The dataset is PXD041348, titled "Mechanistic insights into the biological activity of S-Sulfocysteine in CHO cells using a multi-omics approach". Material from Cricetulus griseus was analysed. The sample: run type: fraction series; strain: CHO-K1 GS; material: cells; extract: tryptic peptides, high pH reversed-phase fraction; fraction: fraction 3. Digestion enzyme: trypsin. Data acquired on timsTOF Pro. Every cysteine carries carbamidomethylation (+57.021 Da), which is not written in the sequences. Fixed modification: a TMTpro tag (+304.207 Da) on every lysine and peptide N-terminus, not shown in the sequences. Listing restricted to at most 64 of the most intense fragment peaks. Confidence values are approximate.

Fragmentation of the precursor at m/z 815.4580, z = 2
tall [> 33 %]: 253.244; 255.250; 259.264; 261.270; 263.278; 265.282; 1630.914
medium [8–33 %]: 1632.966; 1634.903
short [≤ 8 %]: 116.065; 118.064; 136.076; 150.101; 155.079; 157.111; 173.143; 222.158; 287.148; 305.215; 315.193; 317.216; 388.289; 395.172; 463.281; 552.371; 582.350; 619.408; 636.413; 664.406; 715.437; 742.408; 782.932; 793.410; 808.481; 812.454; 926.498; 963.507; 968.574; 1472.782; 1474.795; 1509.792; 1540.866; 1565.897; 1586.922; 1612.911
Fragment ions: {"y2": 582.350, "y4": 812.454, "y5": 926.498, "b2": 463.281, "whole tag": 305.215}
Best match: SAIQNTEMK (fairly high)
Formula: C57[13C]14H122N14[15N]4O22S
Calculated monoisotopic mass: 1628.9053 Da
Mass error: -2.4 ppm
Share of listed intensity explained: 2%
Bond coverage: 4 of 8
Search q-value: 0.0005
Neutral mass: 1628.901 Da